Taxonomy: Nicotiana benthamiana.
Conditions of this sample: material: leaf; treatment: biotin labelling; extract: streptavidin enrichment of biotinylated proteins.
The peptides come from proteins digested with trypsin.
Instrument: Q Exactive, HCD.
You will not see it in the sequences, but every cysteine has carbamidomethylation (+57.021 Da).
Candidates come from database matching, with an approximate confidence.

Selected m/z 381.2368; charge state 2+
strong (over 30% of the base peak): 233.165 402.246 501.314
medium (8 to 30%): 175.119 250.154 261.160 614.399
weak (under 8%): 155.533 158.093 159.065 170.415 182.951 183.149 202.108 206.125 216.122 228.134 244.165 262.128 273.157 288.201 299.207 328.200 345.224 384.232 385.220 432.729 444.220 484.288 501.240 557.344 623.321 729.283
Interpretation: FLVGGIR
Reliability: 99%
Intensity explained: 77%; Bond coverage: 6 of 6; Measured neutral mass: 760.459 Da
Identified fragments: 158.093 -> y1-NH3 | 175.119 -> y1 | 228.134 -> internal GGI | 233.165 -> a2 | 261.160 -> b2 | 288.201 -> y2 | 328.200 -> y3-NH3 | 345.224 -> y3 | 384.232 -> y4-H2O | 385.220 -> y4-NH3 | 402.246 -> y4 | 484.288 -> y5-NH3 | 501.314 -> y5 | 614.399 -> y6